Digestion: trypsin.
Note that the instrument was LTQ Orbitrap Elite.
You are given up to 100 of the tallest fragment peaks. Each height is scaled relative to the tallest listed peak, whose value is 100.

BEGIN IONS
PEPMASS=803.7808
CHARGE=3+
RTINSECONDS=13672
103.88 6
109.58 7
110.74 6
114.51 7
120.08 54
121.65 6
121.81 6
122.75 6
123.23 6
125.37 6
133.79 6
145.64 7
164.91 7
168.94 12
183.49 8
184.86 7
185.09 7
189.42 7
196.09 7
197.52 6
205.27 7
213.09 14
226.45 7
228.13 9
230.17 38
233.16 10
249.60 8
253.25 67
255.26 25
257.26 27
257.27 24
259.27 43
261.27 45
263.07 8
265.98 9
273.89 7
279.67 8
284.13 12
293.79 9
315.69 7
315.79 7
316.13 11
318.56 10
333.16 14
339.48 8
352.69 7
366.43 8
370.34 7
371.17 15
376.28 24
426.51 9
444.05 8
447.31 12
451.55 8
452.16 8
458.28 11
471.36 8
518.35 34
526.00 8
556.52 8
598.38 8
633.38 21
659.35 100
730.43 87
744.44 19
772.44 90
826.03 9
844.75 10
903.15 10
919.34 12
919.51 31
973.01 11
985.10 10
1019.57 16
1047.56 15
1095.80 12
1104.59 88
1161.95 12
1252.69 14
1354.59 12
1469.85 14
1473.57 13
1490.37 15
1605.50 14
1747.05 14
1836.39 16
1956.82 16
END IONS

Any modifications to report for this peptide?
Yes. The peptide carries the following: a TMT 6/10/11-plex tag on the N-terminus and a TMT 6/10/11-plex tag on K18.

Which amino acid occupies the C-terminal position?
It is lysine (K).

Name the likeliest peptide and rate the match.
(tmt)-DLSNIFQGILFAMPDAAK(tmt)
Probability: 0.99

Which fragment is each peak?
659.35 = b4, 772.44 = b5, 1104.59 = b8, 730.43 = y5, 120.08 = imm F, 230.17 = tag ion, 518.35 = y3, 919.51 = b6, 376.28 = y1, 633.38 = y4, 744.44 = a5, 1019.57 = a7, 1047.56 = b7, 333.16 = int FQG, 284.13 = int PDA, 447.31 = y2, 458.28 = b2

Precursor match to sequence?
The error is +1.1 ppm, given a calculated m/z of 803.7799.

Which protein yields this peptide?
Dynein heavy chain, axonemal (MGAL_10B063050, A0A8B6DPS1), residues 2657 to 2674 (other genes whose proteins hold it: 2).